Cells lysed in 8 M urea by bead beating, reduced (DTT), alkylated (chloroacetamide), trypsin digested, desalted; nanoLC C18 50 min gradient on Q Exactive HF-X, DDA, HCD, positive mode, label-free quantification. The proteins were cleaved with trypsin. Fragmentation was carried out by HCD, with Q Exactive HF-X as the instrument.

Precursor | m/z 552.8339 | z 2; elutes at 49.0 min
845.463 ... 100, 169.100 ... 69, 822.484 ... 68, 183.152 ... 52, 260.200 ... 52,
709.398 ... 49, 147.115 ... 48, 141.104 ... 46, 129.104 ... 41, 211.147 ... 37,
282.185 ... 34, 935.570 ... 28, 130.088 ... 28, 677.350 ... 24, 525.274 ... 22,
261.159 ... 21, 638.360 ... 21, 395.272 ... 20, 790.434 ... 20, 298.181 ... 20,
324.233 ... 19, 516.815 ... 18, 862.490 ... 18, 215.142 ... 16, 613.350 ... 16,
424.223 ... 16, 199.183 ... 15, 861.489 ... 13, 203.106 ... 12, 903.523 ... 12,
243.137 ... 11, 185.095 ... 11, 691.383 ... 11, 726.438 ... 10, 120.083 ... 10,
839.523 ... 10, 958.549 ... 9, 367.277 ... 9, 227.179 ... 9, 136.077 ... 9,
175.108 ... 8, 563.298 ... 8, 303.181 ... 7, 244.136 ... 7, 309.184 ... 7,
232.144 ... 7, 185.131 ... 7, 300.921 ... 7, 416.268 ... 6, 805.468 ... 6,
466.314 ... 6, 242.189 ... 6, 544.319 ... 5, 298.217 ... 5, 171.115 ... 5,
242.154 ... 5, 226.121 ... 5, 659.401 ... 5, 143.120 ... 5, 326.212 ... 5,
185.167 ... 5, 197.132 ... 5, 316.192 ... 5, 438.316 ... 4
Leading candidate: APILALTYNK with an M+1 precursor - high
PTMs: none
Explained intensity: 62%
Backbone bonds with an ion: 9 of 9
Neutral mass: 1103.653 Da (M+1 peak)
Fragment assignments: 147.115 [y1+ +K]; 261.159 [y2+ +N]; 424.223 [y3+ +Y]; 525.274 [y4+ +T]; 638.360 [y5+ +L]; 709.398 [y6+ +A]; 822.484 [y7+ +L]; 935.570 [y8+ +I]; 516.815 [y9++ +P]; 169.100 [b2+ +AP]; 282.185 [b3+ +I]; 395.272 [b4+ +L]; 466.314 [b5+ +A]; 129.104 [y1-H2O+]; 130.088 [y1-NH3+]; 244.136 [y2-NH3+]; 691.383 [y6-H2O+]; 141.104 [a2+]; 367.277 [a4+]; 438.316 [a5+]; 183.152 [internal PI-CO]; 185.131 [internal LA]; 197.132 [internal LT-H2O]; 199.183 [internal IL-CO]; 211.147 [internal PI]; 215.142 [internal LT]; 227.179 [internal IL]; 298.217 [internal ILA]; 324.233 [internal PIL]; 136.077 [imm(Y)]